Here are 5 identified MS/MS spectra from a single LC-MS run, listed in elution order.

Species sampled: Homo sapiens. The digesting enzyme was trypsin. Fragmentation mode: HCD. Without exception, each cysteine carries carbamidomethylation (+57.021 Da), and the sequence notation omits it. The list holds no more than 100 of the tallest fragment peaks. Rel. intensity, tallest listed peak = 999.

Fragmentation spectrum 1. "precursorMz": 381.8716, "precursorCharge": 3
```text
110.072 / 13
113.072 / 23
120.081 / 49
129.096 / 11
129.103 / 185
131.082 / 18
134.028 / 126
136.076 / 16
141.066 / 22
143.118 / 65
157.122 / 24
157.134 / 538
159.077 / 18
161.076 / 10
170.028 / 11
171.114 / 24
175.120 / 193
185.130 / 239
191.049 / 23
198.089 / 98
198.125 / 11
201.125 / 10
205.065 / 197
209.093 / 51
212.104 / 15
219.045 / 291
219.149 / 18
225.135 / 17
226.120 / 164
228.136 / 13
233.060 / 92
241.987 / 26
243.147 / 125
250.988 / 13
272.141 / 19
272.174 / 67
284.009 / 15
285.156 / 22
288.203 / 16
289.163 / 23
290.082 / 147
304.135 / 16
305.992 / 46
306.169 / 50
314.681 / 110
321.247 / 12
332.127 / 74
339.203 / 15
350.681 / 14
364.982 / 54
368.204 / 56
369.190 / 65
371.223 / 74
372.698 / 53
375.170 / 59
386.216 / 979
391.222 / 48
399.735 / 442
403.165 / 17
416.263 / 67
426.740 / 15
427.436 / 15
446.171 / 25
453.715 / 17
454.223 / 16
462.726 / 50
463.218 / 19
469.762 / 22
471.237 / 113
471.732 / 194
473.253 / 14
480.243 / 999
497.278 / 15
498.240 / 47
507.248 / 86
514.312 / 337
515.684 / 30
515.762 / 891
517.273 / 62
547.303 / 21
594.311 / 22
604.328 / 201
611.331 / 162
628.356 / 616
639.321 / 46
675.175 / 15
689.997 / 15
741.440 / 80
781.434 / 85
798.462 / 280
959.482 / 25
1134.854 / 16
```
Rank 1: LACGLNKPNR with an M+1 precursor (probable)
Matched intensity: 48%
Backbone bonds with an ion: 8 of 9
Stretches of unproven order: L1-A2
Marked peaks:
| m/z | ion |
|---|---|
| 386.216 | y3 |
| 628.356 | y5 |
| 157.134 | a2 |
| 399.735 | y7++ |
| 514.312 | y4 |
| 798.462 | y7 |
| 185.130 | b2 |
| 175.120 | y1 |
| 611.331 | y5-NH3 |
| 243.147 | int. NK |
| 471.237 | y8-NH3++ |
| 314.681 | y5++ |
| 781.434 | y7-NH3 |
| 741.440 | y6 |
| 371.223 | y6++ |
| 369.190 | y3-NH3 |
| 143.118 | int. GL-CO |
| 368.204 | y3-H2O |
| 306.169 | y5-NH3++ |
| 391.222 | y7-NH3++ |
| 171.114 | int. GL |
| 289.163 | y2 |
| 285.156 | int. GLN |
| 212.104 | int. PN |
| 228.136 | int. LN |

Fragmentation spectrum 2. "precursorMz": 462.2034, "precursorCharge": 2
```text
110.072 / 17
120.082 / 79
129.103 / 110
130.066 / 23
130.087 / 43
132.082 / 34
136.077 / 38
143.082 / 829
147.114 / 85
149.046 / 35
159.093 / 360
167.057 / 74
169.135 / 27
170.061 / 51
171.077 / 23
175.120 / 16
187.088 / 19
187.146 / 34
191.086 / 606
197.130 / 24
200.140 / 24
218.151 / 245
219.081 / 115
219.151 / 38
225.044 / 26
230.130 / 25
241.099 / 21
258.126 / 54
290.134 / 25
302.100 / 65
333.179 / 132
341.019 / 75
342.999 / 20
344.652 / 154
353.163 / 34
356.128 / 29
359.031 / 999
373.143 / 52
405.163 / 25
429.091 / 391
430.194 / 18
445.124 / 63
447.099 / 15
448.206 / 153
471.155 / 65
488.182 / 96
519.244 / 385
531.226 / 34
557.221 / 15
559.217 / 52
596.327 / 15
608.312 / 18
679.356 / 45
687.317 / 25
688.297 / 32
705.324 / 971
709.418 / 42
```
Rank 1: SMWADDAK (secure)
Mass error: +7.3 ppm
Matched intensity: 53%
Backbone bonds with an ion: 6 of 7
Stretches of unproven order: S1-M2
Marked peaks:
| m/z | ion |
|---|---|
| 705.324 | y6 |
| 191.086 | a2 |
| 519.244 | y5 |
| 159.093 | immonium W |
| 218.151 | y2 |
| 344.652 | y6-NH3++ |
| 448.206 | y4 |
| 333.179 | y3 |
| 219.081 | b2 |
| 129.103 | y1-H2O |
| 488.182 | int. WADD |
| 147.114 | y1 |
| 302.100 | int. ADD |
| 258.126 | int. WA |
| 130.087 | y1-NH3 |
| 353.163 | y6++ |
| 688.297 | y6-NH3 |
| 405.163 | b3 |
| 687.317 | y6-H2O |
| 230.130 | int. WA-CO |
| 200.140 | y2-H2O |
| 430.194 | y4-H2O |

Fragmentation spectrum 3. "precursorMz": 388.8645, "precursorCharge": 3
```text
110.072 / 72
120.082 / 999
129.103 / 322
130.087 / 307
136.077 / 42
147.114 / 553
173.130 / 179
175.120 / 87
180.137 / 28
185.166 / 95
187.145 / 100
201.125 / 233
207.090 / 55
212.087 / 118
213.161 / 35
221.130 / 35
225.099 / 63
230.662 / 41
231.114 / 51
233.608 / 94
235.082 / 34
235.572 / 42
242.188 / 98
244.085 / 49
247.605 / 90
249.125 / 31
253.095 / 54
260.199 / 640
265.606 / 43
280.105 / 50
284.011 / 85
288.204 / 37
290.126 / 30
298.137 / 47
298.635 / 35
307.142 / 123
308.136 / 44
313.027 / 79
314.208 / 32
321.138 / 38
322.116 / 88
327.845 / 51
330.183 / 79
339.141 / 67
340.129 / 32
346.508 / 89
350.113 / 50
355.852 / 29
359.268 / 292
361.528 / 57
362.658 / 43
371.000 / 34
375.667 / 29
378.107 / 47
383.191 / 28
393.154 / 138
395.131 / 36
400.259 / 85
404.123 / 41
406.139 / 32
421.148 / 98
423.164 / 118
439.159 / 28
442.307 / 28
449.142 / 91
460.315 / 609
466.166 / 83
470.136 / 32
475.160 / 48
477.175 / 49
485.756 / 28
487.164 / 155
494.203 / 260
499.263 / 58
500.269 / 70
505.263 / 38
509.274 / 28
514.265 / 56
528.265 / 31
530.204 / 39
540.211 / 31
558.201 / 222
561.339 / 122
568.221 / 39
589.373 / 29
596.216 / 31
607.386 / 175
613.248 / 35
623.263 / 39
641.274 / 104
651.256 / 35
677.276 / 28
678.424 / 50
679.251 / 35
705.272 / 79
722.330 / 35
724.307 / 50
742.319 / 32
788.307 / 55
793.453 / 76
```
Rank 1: M(ox)SHDAFTVIK (secure)
Mass error: +6.2 ppm
Matched intensity: 68%
Backbone bonds with an ion: 8 of 9
Stretches of unproven order: S2-H3
Marked peaks:
| m/z | ion |
|---|---|
| 120.082 | immonium F |
| 260.199 | y2 |
| 460.315 | y4 |
| 147.114 | y1 |
| 129.103 | y1-H2O |
| 130.087 | y1-NH3 |
| 359.268 | y3 |
| 494.203 | b5-CH4SO |
| 201.125 | int. TV |
| 558.201 | b5 |
| 173.130 | int. TV-CO |
| 607.386 | y5 |
| 487.164 | b4 |
| 423.164 | b4-CH4SO |
| 641.274 | b6-CH4SO |
| 242.188 | y2-H2O |
| 185.166 | int. VI-CO |
| 322.116 | int. SHD-H2O |
| 705.272 | b6 |
| 793.453 | y7 |
| 110.072 | immonium H |
| 500.269 | y9-H2O++ |
| 225.099 | int. SH |
| 788.307 | b7-H2O |
| 207.090 | int. SH-H2O |
| 253.095 | int. HD |
| 231.114 | int. FT-H2O |
| 678.424 | y6 |
| 244.085 | b4++ |
| 308.136 | b3-CH4SO |
| 230.662 | y4++ |
| 530.204 | a5 |
| 221.130 | int. FT-CO |
| 213.161 | int. VI |
| 235.082 | b4-H2O++ |
| 340.129 | int. SHD |
| 314.208 | int. TVI |
| 742.319 | b7-CH4SO |
| 249.125 | int. FT |
| 589.373 | y5-H2O |
| 442.307 | y4-H2O |
| 180.137 | y3++ |
| 509.274 | y9++ |
| 383.191 | p-NH3+++ |
| 677.276 | a6 |

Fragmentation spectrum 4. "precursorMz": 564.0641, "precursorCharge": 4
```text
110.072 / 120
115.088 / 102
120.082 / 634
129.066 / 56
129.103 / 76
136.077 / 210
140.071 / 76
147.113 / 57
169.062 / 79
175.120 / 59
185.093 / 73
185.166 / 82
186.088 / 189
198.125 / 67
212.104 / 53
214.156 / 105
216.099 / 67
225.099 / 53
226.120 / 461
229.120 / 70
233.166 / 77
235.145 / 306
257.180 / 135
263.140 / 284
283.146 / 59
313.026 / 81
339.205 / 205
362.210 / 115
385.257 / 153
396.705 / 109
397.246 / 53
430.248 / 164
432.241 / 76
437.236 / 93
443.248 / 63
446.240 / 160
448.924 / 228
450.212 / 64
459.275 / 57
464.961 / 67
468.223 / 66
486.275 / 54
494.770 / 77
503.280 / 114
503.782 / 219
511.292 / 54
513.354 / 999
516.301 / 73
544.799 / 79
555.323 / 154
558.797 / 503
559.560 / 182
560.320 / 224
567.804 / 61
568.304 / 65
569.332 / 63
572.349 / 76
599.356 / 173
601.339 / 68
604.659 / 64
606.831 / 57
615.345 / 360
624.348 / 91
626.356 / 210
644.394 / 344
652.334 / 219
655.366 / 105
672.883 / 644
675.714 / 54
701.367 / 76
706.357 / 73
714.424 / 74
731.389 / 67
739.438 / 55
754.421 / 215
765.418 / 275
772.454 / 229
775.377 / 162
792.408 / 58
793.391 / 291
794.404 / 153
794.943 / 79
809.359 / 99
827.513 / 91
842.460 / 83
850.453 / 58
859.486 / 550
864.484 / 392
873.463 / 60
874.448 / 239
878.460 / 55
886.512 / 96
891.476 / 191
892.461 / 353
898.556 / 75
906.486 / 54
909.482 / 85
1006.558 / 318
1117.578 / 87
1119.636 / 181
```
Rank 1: QTLVSHGSVPQLFSQMPIRK (probable)
Mass error: +7.7 ppm
Matched intensity: 59%
Backbone bonds with an ion: 9 of 19
Stretches of unproven order: Q1-V4, S5-V9, P10-Q11, P17-R19
Marked peaks:
| m/z | ion |
|---|---|
| 513.354 | y4 |
| 672.883 | y11++ |
| 120.082 | immonium F |
| 859.486 | y7 |
| 558.797 | b11-H2O++ |
| 226.120 | int. PQ |
| 615.345 | b12-H2O++ |
| 892.461 | b9-NH3 |
| 644.394 | y5 |
| 1006.558 | y8 |
| 793.391 | b8-NH3 |
| 772.454 | y6 |
| 448.924 | y11+++ |
| 560.320 | y9++ |
| 503.782 | y8++ |
| 339.205 | int. PQL |
| 891.476 | b9-H2O |
| 559.560 | p-H2O++++ |
| 1119.636 | y9 |
| 430.248 | y7++ |
| 446.240 | b9-H2O++ |
| 257.180 | y4++ |
| 110.072 | immonium H |
| 396.705 | b8-H2O++ |
| 624.348 | b12++ |
| 1117.578 | b11-NH3 |
| 909.482 | b9 |
| 842.460 | y7-NH3 |
| 494.770 | b10-H2O++ |
| 129.103 | y1-H2O |
| 701.367 | int. PQLFSQ |
| 706.357 | b7-NH3 |
| 216.099 | int. SQ |
| 198.125 | int. PQ-CO |
| 568.304 | b11++ 13C |
| 604.659 | y16+++ |
| 567.804 | b11++ |
| 792.408 | b8-H2O |
| 147.113 | y1 |
| 906.486 | y16++ |
| 511.292 | b5-H2O |
| 486.275 | int. PQLF |
| 225.099 | int. SH |
| 212.104 | b2-H2O |

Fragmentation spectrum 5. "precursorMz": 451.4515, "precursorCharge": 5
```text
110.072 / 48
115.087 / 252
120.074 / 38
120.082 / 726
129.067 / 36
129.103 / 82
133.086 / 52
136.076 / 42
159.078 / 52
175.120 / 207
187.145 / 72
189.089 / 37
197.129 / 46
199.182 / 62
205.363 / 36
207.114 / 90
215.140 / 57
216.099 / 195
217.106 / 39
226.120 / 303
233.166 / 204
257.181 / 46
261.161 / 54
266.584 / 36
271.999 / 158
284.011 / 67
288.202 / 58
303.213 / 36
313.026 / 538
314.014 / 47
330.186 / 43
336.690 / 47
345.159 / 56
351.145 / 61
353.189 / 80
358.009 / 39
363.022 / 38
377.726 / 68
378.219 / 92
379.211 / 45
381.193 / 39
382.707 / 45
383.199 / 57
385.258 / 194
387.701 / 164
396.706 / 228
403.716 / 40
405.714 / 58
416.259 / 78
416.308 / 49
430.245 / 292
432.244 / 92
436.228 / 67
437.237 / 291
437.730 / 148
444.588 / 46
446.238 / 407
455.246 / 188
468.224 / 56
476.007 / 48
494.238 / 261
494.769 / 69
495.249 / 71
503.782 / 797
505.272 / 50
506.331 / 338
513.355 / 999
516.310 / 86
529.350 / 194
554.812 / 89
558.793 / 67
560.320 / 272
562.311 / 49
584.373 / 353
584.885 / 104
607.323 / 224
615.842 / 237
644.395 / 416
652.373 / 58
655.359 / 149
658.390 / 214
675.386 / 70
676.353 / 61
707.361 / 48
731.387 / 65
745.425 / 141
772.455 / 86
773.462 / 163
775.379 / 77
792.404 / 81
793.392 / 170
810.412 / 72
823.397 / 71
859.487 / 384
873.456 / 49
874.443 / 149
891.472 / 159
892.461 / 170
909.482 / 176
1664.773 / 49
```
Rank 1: QTLVSHGSVPQLFSQMPIRK (secure)
Mass error: +4.9 ppm
Matched intensity: 53%
Backbone bonds with an ion: 10 of 19
Stretches of unproven order: Q1-T2, L3-S8, P10-Q11, P17-I18, R19-K20
Marked peaks:
| m/z | ion |
|---|---|
| 513.355 | y4 |
| 503.782 | y8++ |
| 120.082 | immonium F |
| 644.395 | y5 |
| 446.238 | b9-H2O++ |
| 859.487 | y7 |
| 226.120 | int. PQ |
| 430.245 | y7++ |
| 560.320 | y9++ |
| 615.842 | y10-NH3++ |
| 396.706 | b8-H2O++ |
| 233.166 | int. LF-CO |
| 216.099 | int. SQ |
| 455.246 | b9++ |
| 909.482 | b9 |
| 892.461 | b9-NH3 |
| 793.392 | b8-NH3 |
| 891.472 | b9-H2O |
| 378.219 | y6-NH3++ |
| 772.455 | y6 |
| 129.103 | y1-H2O |
| 792.404 | b8-H2O |
| 353.189 | b7-H2O++ |
| 810.412 | b8 |
| 187.145 | int. TL-CO |
| 675.386 | y18+++ |
| 494.769 | b10-H2O++ |
| 558.793 | b11-H2O++ |
| 405.714 | b8++ |
| 215.140 | int. TL |
| 261.161 | int. LF |
| 110.072 | immonium H |
| 257.181 | y4++ |
| 197.129 | int. VP |
| 381.193 | int. VSHG |
| 303.213 | y2 |